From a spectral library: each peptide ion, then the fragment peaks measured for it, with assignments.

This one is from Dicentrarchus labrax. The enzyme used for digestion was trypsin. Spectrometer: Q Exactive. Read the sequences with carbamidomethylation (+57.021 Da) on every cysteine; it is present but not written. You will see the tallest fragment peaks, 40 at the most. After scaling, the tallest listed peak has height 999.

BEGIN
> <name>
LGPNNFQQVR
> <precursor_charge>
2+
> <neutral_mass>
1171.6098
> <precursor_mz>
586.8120
m/z & INTENSITY & label \\
84.045 & 112 & Q-NH3 immonium \\
84.081 & 344 &  \\
86.097 & 999 & L/I immonium \\
86.099 & 121 &  \\
87.453 & 115 &  \\
101.071 & 136 & Q immonium \\
110.071 & 174 &  \\
120.081 & 389 & F immonium \\
129.102 & 646 &  \\
130.050 & 101 &  \\
130.086 & 138 &  \\
147.113 & 239 &  \\
169.133 & 590 &  \\
171.112 & 115 & b2 \\
173.128 & 591 &  \\
175.119 & 348 & y1 \\
183.113 & 137 &  \\
187.144 & 98 &  \\
197.128 & 263 &  \\
201.123 & 305 &  \\
212.103 & 148 &  \\
229.118 & 180 &  \\
268.165 & 166 & b3 \\
274.187 & 138 & y2 \\
402.246 & 180 & y3 \\
436.203 & 97 &  \\
462.201 & 114 &  \\
472.755 & 125 &  \\
487.299 & 141 &  \\
501.759 & 229 & y8²⁺ \\
530.302 & 141 & y4 \\
583.392 & 98 &  \\
677.351 & 119 &  \\
748.382 & 591 &  \\
791.413 & 269 & y6 \\
845.449 & 141 &  \\
847.444 & 101 &  \\
848.452 & 114 &  \\
905.453 & 169 & y7 \\
973.531 & 114 &  \\
END
Confidence in the match: 98%

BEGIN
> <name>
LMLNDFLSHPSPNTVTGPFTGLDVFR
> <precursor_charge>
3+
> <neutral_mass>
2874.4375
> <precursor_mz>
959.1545
m/z & INTENSITY & label \\
212.103 & 74 & int PN \\
217.137 & 686 & a2 \\
225.098 & 57 & int SH \\
228.134 & 61 & int LN \\
235.119 & 54 & int HP \\
245.132 & 532 & b2 \\
295.140 & 77 & int PNT-H2O \\
313.150 & 75 & int PNT \\
322.188 & 57 & y2 \\
343.161 & 101 & int LND \\
358.216 & 66 & b3 \\
377.145 & 68 & int NDF \\
421.256 & 321 & y3 \\
474.202 & 52 & int MLND \\
490.229 & 61 & int LNDF \\
526.283 & 82 & y9²⁺ \\
536.284 & 101 & y4 \\
649.367 & 56 & y5 \\
696.309 & 48 &  \\
703.312 & 47 &  \\
706.388 & 366 & y6 \\
799.410 & 50 &  \\
807.435 & 389 & y7 \\
816.398 & 51 &  \\
827.405 & 72 &  \\
954.504 & 171 & y8 \\
1051.557 & 618 & y9 \\
1071.530 & 101 & b9 \\
1108.579 & 723 & y10 \\
1145.590 & 55 &  \\
1209.626 & 999 & y11 \\
1255.613 & 85 & b11 \\
1259.624 & 47 & y23²⁺ \\
1260.124 & 82 & y23²⁺ 13C \\
1308.695 & 114 & y12 \\
1316.164 & 72 & y24²⁺ \\
1620.838 & 99 & y15 \\
1667.816 & 46 &  \\
1787.907 & 51 & y17-NH3 \\
1804.924 & 296 & y17 \\
END
Confidence in the match: 99%

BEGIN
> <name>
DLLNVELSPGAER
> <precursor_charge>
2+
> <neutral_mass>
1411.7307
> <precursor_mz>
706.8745
m/z & INTENSITY & label \\
101.071 & 69 &  \\
102.055 & 79 & E immonium \\
110.072 & 177 &  \\
120.081 & 365 &  \\
129.102 & 196 &  \\
136.076 & 156 &  \\
147.113 & 68 &  \\
169.097 & 92 &  \\
175.119 & 256 & y1 \\
183.149 & 80 &  \\
185.165 & 123 &  \\
186.124 & 176 & int NV-CO \\
197.128 & 70 &  \\
200.139 & 70 & int LN-CO \\
201.123 & 584 & a2 \\
207.113 & 99 &  \\
213.087 & 101 &  \\
214.118 & 87 & int NV \\
228.134 & 360 & int LN \\
229.118 & 674 & b2 \\
342.202 & 205 & b3 \\
343.161 & 76 & int NVE \\
360.156 & 95 &  \\
411.224 & 96 &  \\
439.217 & 77 & b4-NH3 \\
451.267 & 81 &  \\
456.246 & 164 & b4 \\
512.246 & 83 & y5-NH3 \\
529.273 & 523 & y5 \\
555.314 & 123 & b5 \\
616.305 & 612 & y6 \\
729.388 & 586 & y7 \\
734.383 & 189 &  \\
821.414 & 179 &  \\
840.416 & 114 & y8-H2O \\
858.431 & 999 & y8 \\
922.463 & 236 &  \\
957.500 & 327 & y9 \\
1035.546 & 75 &  \\
1071.543 & 404 & y10 \\
END
Confidence in the match: 99%

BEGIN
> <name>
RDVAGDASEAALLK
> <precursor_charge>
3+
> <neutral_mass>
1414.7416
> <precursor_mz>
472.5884
m/z & INTENSITY & label \\
102.055 & 137 & E immonium \\
110.072 & 360 &  \\
120.081 & 203 &  \\
129.103 & 657 & y1-H2O \\
130.086 & 146 & y1-NH3 \\
136.076 & 102 &  \\
147.113 & 233 & y1 \\
157.097 & 202 &  \\
173.128 & 101 &  \\
175.119 & 169 &  \\
177.102 & 271 & b3-H2O²⁺ \\
189.087 & 93 &  \\
200.140 & 233 &  \\
205.097 & 164 &  \\
223.156 & 167 &  \\
251.150 & 101 &  \\
256.166 & 116 & int AAL \\
260.197 & 199 & y2 \\
271.140 & 299 &  \\
272.134 & 103 & b2 \\
371.204 & 196 & b3 \\
373.281 & 95 & y3 \\
442.241 & 267 & b4 \\
444.318 & 154 & y4 \\
499.262 & 186 & b5 \\
515.355 & 294 & y5 \\
531.277 & 172 &  \\
560.315 & 743 &  \\
610.319 & 85 &  \\
614.289 & 999 & b6 \\
628.331 & 687 &  \\
644.398 & 218 & y6 \\
673.400 & 173 &  \\
685.326 & 248 & b7 \\
694.352 & 215 &  \\
731.429 & 210 & y7 \\
754.348 & 120 & b8-H2O \\
770.415 & 88 &  \\
787.442 & 219 &  \\
807.437 & 119 &  \\
END
Confidence in the match: 99%